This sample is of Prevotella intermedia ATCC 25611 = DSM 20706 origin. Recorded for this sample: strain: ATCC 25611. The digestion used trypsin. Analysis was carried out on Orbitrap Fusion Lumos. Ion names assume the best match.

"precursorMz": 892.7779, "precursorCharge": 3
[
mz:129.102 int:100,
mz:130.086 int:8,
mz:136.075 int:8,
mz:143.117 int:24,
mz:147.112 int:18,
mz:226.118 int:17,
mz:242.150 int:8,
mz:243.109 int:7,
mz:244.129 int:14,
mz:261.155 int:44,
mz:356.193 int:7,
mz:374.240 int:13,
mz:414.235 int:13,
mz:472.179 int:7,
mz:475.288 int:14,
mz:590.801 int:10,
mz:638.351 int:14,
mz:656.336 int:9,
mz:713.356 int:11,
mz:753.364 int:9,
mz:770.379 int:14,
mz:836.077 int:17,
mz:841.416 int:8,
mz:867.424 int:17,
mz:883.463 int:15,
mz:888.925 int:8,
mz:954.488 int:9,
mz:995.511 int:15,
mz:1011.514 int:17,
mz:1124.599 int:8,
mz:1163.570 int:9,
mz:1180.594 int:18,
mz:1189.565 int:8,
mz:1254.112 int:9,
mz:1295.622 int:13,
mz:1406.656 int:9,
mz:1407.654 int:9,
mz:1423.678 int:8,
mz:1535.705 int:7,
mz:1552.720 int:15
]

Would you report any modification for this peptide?
No, nothing to report.

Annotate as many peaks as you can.
147.112 → y1 +K
261.155 → y2 +N
374.240 → y3 +L
475.288 → y4 +T
638.351 → y5 +Y
867.424 → y7 +ND
995.511 → y8 +K
1180.594 → y10 +GQ
590.801 → y10^2
1295.622 → y11 +D
1423.678 → y12 +Q
1552.720 → y13 +E
1189.565 → y20^2
836.077 → y21^3 +K
414.235 → b4
656.336 → b6 +NQ
770.379 → b7 +N
883.463 → b8 +I
1011.514 → b9 +Q
1124.599 → b10 +I
841.416 → b15^2
129.102 → y1-18
130.086 → y1-17
244.129 → y2-17
1163.570 → y10-17
1406.656 → y12-17
1535.705 → y13-17
888.925 → y15-17^2
143.117 → a2
242.150 → int IQ
243.109 → int NQ
356.193 → int QNI
472.179 → int DNQN
136.075 → immonium Y
1407.654 → y12-17 13C

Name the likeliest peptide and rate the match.
GIKDNQNIQIEQDGQKNDYTLNK
Match probability: 99%